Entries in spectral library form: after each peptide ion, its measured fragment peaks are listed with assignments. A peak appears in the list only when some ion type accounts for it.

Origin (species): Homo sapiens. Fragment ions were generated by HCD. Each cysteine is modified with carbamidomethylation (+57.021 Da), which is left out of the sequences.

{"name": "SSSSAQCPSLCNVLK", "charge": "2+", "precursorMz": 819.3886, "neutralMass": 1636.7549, "moz": [101.071, 147.077, 147.113, 157.061, 175.072, 200.104, 244.094, 260.198, 287.135, 289.098, 331.126, 374.170, 402.164, 420.173, 473.314, 530.223, 545.780, 548.229, 600.805, 633.341, 671.318, 746.425, 833.461, 930.511, 1090.541, 1201.578, 1218.600, 1289.640], "h": [52, 82, 75, 75, 115, 71, 141, 94, 67, 54, 160, 109, 123, 96, 54, 59, 50, 94, 52, 108, 80, 61, 66, 1000, 536, 145, 234, 108], "assignment": ["immonium Q", "a2", "y1", "b2-H2O", "b2", "AQ internal", "b3-H2O", "y2", "SAQ internal", "QC internal", "b4-H2O", "SSAQ internal", "b5-H2O", "b5", "y4", "b6-H2O", "y9^2", "b6", "y10-H2O^2", "y5", "PSLCNV internal", "y6", "y7", "y8", "y9", "y10-NH3", "y10", "y11"]}
Estimated confidence: 99%

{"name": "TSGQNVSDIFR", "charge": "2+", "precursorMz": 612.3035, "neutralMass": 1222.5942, "moz": [161.092, 175.119, 186.086, 189.086, 273.119, 322.186, 435.271, 550.298, 637.328, 736.397, 850.440, 1035.521], "h": [160, 178, 149, 249, 115, 89, 203, 109, 1000, 332, 638, 404], "assignment": ["a2", "y1", "GQ internal", "b2", "SGQ internal", "y2", "y3", "y4", "y5", "y6", "y7", "y9"]}
Estimated confidence: 99%

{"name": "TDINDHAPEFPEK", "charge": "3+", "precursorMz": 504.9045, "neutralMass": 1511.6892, "moz": [129.103, 147.113, 189.088, 201.124, 217.083, 229.119, 348.652, 373.208, 373.691, 384.171, 477.737, 498.902, 520.278, 535.255, 535.753, 583.269, 583.769, 592.274, 639.808, 648.816, 706.331, 746.372, 817.411], "h": [27, 24, 193, 69, 353, 38, 101, 130, 115, 97, 37, 127, 104, 33, 36, 27, 30, 309, 38, 1000, 463, 336, 76], "assignment": ["y1-H2O", "y1", "a2", "DI-CO internal", "b2", "DI internal", "b6^2", "y3", "y6^2", "b7^2", "y8^2", "parent-H2O^3", "y4", "y9^2", "y9^2 13C", "y10-H2O^2", "y10-H2O^2 13C", "y10^2", "y11-H2O^2", "y11^2", "y12^2", "y6", "y7"]}
Estimated confidence: 99%

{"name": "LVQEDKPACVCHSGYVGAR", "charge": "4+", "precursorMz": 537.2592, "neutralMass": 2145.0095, "moz": [101.071, 102.055, 110.071, 133.043, 136.076, 175.119, 185.165, 213.159, 303.177, 329.126, 622.331, 633.279, 709.363, 717.324, 846.421, 1006.451], "h": [209, 211, 429, 168, 123, 185, 1000, 196, 144, 146, 290, 142, 450, 494, 232, 179], "assignment": ["immonium Q", "immonium E", "immonium H", "immonium C(cam)", "immonium Y", "y1", "a2", "b2", "y3", "PAC internal", "y6", "y11^2", "y7", "y13^2", "y8", "y9"]}
Estimated confidence: 99%

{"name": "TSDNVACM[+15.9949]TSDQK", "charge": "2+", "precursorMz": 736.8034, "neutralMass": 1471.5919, "moz": [147.112, 161.092, 189.087, 230.077, 258.144, 275.173, 286.104, 304.114, 317.108, 329.145, 390.163, 390.200, 401.132, 416.175, 418.156, 477.233, 480.160, 489.228, 500.200, 517.225, 578.280, 725.307, 821.344, 885.342, 892.384, 956.380, 1055.445], "h": [68, 221, 245, 184, 61, 158, 146, 207, 167, 73, 112, 63, 86, 80, 365, 122, 61, 188, 104, 204, 110, 169, 147, 370, 371, 1000, 193], "assignment": ["y1", "a2", "b2", "DN internal", "y2-NH3", "y2", "b3-H2O", "b3", "SDN internal", "DNV internal", "a4", "y3", "b4-NH3", "SDNV internal", "b4", "y4", "ACM[+15.9949]T internal", "a5", "b5-NH3", "b5", "y5", "y6", "y7-CH4SO", "y7", "y8-CH4SO", "y8", "y9"]}
Estimated confidence: 99%

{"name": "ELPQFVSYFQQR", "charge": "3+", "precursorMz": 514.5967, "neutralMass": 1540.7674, "moz": [175.119, 215.139, 226.118, 286.150, 303.178, 373.186, 431.236, 450.237, 472.252, 559.288, 578.303, 597.307, 615.315, 741.371, 828.399, 927.465, 1074.540], "h": [229, 362, 619, 66, 124, 320, 519, 66, 96, 64, 1000, 69, 160, 363, 876, 192, 225], "assignment": ["y1", "a2", "PQ internal", "y2-NH3", "y2", "PQF internal", "y3", "b4-H2O", "PQFV internal", "PQFVS internal", "y4", "b5-H2O", "b5", "y5", "y6", "y7", "y8"]}
Estimated confidence: 99%